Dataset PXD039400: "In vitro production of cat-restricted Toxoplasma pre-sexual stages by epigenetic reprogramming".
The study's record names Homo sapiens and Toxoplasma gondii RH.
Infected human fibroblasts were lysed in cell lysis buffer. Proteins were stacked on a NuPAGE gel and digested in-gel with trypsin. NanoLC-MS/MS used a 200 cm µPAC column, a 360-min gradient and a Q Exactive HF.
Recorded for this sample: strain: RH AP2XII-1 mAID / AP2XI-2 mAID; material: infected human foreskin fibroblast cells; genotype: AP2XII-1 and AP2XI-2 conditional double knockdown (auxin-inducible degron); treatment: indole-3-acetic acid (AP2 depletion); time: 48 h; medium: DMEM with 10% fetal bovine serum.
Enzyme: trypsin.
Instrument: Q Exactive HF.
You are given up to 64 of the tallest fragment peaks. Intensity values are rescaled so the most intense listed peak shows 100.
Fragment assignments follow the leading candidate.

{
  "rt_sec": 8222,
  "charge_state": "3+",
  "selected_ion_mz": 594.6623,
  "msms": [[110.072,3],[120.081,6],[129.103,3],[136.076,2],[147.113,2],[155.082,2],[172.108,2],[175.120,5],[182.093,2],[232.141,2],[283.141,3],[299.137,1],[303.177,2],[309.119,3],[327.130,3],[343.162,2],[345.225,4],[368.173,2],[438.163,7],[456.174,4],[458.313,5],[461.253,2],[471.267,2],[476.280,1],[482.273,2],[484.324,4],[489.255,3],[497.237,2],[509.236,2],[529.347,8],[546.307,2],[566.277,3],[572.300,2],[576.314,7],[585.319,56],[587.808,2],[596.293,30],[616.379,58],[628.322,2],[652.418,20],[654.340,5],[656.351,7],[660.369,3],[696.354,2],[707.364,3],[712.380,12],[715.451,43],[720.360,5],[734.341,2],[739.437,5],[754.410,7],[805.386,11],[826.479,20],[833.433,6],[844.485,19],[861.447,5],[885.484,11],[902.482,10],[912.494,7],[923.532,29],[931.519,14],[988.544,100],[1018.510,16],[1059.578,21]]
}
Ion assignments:
y1 175.120
y4 484.324
y6 652.418
y7 739.437
y8 826.479
y9 923.532
b6 712.380
immonium F 120.081
Top candidate: NQKPPFFPSSPAVLPR [90%]
Calculated monoisotopic mass: 1780.9624 Da
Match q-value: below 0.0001
From protein: Non-specific serine/threonine protein kinase (BN1205_015350, B9Q562)
Residues: 570-585
Taxon: Toxoplasma gondii
Order not fixed by the main ion series: N1-F6, P11-A12, V13-P15